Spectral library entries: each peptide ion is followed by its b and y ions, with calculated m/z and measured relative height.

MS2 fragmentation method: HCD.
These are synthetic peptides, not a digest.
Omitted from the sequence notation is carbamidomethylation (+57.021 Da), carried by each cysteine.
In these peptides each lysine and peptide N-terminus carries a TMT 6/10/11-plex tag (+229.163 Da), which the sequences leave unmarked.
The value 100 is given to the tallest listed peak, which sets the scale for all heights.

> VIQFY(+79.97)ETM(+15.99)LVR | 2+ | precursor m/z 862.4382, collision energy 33
175.119 [57.0] [y1]
274.187 [11.0] [y2]
329.239 [100.0] [b1]
387.271 [13.0] [y3]
442.323 [59.0] [b2]
534.307 [3.0] [y4]
570.381 [33.0] [b3]
635.354 [8.0] [y5]
717.450 [15.0] [b4]
764.397 [2.0] [y6]
960.479 [10.0] [b5]
1007.427 [5.0] [y7]
1089.522 [12.0] [b6]
1154.495 [6.0] [y8]
1190.570 [5.0] [b7]
1282.554 [1.0] [y9]
1337.605 [3.0] [b8]
1395.638 [13.0] [y10]
1450.689 [2.0] [b9]
1549.757 [4.0] [b10]

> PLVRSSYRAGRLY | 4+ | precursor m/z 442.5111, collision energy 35
182.081 [22.0] [y1]
290.166 [2.0] [y5^2]
295.165 [5.0] [y2]
327.223 [7.0] [b1]
348.242 [14.0] [b4^2]
368.217 [4.0] [y6^2]
391.758 [6.0] [b5^2]
396.907 [21.0] [b8^3]
410.223 [2.0] [y10^3]
435.274 [41.0] [b6^2]
439.593 [10.0] [b10^3]
440.307 [100.0] [b2]
449.748 [6.0] [y7^2]
451.266 [2.0] [y3]
480.941 [4.0] [y12^3]
491.626 [6.0] [b11^3]
493.264 [15.0] [y8^2]
508.288 [25.0] [y4]
516.806 [18.0] [b7^2]
536.780 [53.0] [y9^2]
539.375 [13.0] [b3]
579.325 [39.0] [y5]
614.831 [2.0] [y10^2]
658.885 [7.0] [b10^2]

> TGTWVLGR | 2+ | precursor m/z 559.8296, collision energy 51
175.119 [100.0] [y1]
232.140 [17.0] [y2]
331.218 [18.0] [b1]
345.224 [7.0] [y3]
388.239 [29.0] [b2]
444.293 [8.0] [y4]
489.287 [95.0] [b3]
630.372 [6.0] [y5]
675.366 [26.0] [b4]
731.420 [1.0] [y6]
774.435 [4.0] [b5]
788.441 [3.0] [y7]